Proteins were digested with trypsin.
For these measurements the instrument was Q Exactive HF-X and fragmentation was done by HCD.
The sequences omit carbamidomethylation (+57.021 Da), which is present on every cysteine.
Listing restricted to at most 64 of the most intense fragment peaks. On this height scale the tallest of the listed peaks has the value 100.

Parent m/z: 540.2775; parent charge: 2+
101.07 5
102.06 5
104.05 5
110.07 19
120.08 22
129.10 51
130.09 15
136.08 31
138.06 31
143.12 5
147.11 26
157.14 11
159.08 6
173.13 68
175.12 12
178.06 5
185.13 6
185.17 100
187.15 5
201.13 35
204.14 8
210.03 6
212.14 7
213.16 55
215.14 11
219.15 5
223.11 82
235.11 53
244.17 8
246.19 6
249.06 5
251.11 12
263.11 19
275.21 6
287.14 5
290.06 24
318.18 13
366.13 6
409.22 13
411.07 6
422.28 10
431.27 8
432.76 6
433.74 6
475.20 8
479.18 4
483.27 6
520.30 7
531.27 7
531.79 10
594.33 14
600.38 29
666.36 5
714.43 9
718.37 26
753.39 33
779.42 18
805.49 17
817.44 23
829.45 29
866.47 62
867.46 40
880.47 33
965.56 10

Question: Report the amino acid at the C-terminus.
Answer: That is lysine (K).

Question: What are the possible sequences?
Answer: SYDNPGSLVK 90%

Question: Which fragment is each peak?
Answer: a2 (223.11); y1-H2O (129.10); imm Y (136.08); y6 (600.38); y8 (829.45); y1 (147.11); y1-NH3 (130.09); b2 (251.11); y7 (714.43); p-H2O 2+ (531.27); b3 (366.13); y2 (246.19)

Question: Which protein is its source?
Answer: Tyrosine-protein phosphatase (CNY62_09240, A0A1D2L9C5, Brochothrix thermosphacta), residues 47 to 56.

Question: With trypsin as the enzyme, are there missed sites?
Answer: No missed cleavages.